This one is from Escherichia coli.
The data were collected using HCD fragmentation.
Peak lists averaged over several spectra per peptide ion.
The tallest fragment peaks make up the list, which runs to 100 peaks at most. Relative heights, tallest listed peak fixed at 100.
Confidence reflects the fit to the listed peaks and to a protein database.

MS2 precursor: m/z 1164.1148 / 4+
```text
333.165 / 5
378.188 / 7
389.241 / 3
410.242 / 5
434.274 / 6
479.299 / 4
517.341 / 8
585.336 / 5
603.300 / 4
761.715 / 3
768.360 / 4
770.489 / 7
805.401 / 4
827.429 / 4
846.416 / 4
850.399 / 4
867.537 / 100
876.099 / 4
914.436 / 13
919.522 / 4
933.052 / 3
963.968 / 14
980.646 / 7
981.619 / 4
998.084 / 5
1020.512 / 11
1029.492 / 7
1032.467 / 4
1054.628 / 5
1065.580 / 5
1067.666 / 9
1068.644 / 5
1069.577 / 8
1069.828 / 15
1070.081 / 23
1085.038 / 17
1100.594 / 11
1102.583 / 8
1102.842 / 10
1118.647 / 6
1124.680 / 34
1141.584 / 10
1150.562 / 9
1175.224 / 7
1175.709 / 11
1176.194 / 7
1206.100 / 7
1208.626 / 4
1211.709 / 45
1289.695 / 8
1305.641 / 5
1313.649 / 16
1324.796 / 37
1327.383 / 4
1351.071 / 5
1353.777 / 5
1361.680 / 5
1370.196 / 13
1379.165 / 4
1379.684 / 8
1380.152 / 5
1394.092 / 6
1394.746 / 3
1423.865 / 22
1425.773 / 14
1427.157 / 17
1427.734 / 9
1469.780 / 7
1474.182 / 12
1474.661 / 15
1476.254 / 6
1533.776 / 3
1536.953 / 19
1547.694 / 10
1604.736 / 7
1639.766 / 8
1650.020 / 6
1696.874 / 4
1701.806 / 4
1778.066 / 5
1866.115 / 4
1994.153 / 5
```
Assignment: FVMPGAALN(deam)EDEFRQLEEQVLEIESGAILVISGSLPPGVKLEK
Certainty: 98%
Modifications: deamidation on N9
Elemental formula: C209H338N50O67S
Explained intensity: 55%
Cleavages seen: 22 of 42
Protein: ATP-dependent 6-phosphofructokinase isozyme 2 (pfkB, P06999)
Organism: Escherichia coli
Assignments: y3 (389.24) | y4 (517.34) | y7 (770.49) | y8 (867.54) | y8 2+ (434.27) | y9 (980.65) | y10 (1067.67) | y11 (1124.68) | y12 (1211.71) | y13 (1324.80) | y14 (1423.87) | y15 (1536.95) | y16 (1650.02) | y18 (1778.07) | y19 2+ (933.05) | y20 (1994.15) | y22 2+ (1118.65) | y23 2+ (1175.22) | y35 3+ (1289.70) | y36 3+ (1327.38) | y37 3+ (1351.07) | y40 4+ (1069.83) | y41 3+ (1469.78) | y41 4+ (1102.58) | b3 (378.19) | b6 (603.30) | PGAAL internal (410.24) | PPGVK internal (479.30) | y40 4+ 13C (1070.08) | y41 4+ 13C (1102.84) | y23 2+ 13C (1175.71) | y23 2+ 13C2 (1176.19)